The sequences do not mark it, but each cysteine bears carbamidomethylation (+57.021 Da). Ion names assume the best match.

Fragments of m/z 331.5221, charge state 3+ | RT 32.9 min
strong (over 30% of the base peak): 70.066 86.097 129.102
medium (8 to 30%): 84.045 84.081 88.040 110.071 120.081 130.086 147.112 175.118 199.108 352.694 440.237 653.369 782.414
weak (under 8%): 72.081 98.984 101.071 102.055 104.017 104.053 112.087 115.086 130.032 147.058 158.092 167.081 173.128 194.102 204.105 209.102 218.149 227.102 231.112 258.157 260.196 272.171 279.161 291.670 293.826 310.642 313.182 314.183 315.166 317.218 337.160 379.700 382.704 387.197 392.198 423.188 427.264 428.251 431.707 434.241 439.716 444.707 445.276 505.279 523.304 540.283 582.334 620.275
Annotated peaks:
70.066  imm(P)
84.045  imm(E-18)
84.081  imm(K-17)
86.097  imm(L/I)
101.071  imm(Q)
102.055  imm(E)
110.071  imm(H)
129.102  y1-18
130.086  y1-17
147.112  y1
199.108  internal PE-28
209.102  internal AH
227.102  internal PE
260.196  y2
291.670  y5^2
293.826  y8^3
317.218  y3
337.160  internal AHQ
382.704  y7-18^2
427.264  y4-18
428.251  y4-17
440.237  y8^2
445.276  y4
582.334  y5
620.275  internal PEAHQG
653.369  y6
782.414  y7
Peptide: LPEAHQGLK
Conf.: 0.99
Modified residues: none
Molecular formula: C44H73N13O13
Precursor mass error: -0.6 ppm
Cleavages seen: 8 of 8
Stretches of unproven order: none

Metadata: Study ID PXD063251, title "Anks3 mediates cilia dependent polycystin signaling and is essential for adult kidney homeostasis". Material from Mus musculus was analysed. Digest: trypsin. Which instrument? Q Exactive Plus.